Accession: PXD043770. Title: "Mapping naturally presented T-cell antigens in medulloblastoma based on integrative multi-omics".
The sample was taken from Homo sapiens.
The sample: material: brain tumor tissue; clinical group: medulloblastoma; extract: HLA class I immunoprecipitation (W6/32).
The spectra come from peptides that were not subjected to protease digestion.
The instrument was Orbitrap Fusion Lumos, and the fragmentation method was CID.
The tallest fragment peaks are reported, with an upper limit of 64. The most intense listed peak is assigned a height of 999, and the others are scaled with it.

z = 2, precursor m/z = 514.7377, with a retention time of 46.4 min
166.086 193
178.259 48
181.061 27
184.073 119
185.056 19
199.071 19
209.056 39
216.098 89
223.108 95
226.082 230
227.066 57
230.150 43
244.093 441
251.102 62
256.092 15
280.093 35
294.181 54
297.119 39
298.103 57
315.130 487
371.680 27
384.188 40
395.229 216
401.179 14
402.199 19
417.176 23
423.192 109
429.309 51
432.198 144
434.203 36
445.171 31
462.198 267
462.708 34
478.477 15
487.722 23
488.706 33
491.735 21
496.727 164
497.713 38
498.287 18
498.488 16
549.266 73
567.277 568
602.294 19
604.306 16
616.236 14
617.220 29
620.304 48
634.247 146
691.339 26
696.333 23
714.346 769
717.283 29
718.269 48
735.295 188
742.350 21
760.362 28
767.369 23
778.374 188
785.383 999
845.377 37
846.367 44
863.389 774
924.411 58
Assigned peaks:
mz,ion
166.09,y1 +F
294.18,y2 +K
395.23,y3 +T
567.28,y5 +GD
714.35,y6 +F
785.38,y7 +A
244.09,b2 +NE
315.13,b3 +A
462.20,b4 +F
634.25,b6 +GD
735.30,b7 +T
863.39,b8 +K
432.20,b8^2
549.27,y5-H2O
696.33,y6-H2O
767.37,y7-H2O
384.19,y7-H2O^2
226.08,b2-H2O
227.07,b2-NH3
297.12,b3-H2O
298.10,b3-NH3
445.17,b4-NH3
616.24,b6-H2O
617.22,b6-NH3
717.28,b7-H2O
718.27,b7-NH3
845.38,b8-H2O
846.37,b8-NH3
423.19,b8-H2O^2
216.10,a2
434.20,a4
230.15,internal TK
402.20,internal GDTK
Peptide call: NEAFGDTKF - 0.99
Elemental formula: C46H65N11O16
Precursor mass error: -0.2 ppm
Explained intensity: 82%
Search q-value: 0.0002
Protein: Transcription intermediary factor 1-beta (TRIM28, Q13263)
Residues: 797-805
Taxon: Homo sapiens
Residues whose order the peaks leave open: N1-E2, G5-D6